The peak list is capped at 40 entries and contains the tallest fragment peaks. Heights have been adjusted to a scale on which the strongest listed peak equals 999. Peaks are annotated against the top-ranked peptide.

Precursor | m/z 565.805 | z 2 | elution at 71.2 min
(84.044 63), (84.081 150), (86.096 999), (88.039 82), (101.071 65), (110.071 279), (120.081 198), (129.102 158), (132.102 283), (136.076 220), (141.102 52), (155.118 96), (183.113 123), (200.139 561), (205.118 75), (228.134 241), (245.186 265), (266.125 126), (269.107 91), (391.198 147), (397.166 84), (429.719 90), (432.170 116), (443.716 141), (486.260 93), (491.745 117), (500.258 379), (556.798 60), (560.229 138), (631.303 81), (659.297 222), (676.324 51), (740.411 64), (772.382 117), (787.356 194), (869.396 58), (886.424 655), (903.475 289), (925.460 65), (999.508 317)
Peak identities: 132.102 -> y1; 245.186 -> y2; 740.411 -> y6; 903.475 -> y7; 228.134 -> b2; 391.198 -> b3; 659.297 -> b5; 787.356 -> b6; 886.424 -> b7; 443.716 -> b7^2; 999.508 -> b8; 500.258 -> b8^2; 869.396 -> b7-NH3; 491.745 -> b8-NH3^2; 200.139 -> a2; 631.303 -> a5; 556.798 -> parent-H2O^2; 266.125 -> int(HQ); 269.107 -> int(MH); 397.166 -> int(MHQ); 432.170 -> int(YMH); 560.229 -> int(YMHQ); 84.044 -> imm. Q-NH3; 86.096 -> imm. L/I; 101.071 -> imm. Q; 110.071 -> imm. H; 136.076 -> imm. Y
First choice: NLYMHQVLI [very strong, 99%]
Modifications: none | Formula: C52H83N13O13S | Calculated mass: 1129.5954 Da | Cleavages seen: 6 of 8 | Protein match: F-box only protein 21 (FBXO21, O94952) | Protein positions: 287-295 | Protein's organism: Homo sapiens | Order not fixed by the main ion series: N1-L2, M4-H5

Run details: Sample organism: Homo sapiens. Recorded for this sample: run type: fraction series; strain: SK-N-MC expressing HLA-A*02:01; material: cells; health: Ewing sarcoma; treatment: interferon gamma; dose: 100 IU/mL; time: 24 h; extract: HLA class I peptides (bb7.2 immunoprecipitation); fraction: 6. Digestion protocol: none (no protease). The mass spectrometer used was Orbitrap Fusion, with HCD as the fragmentation method.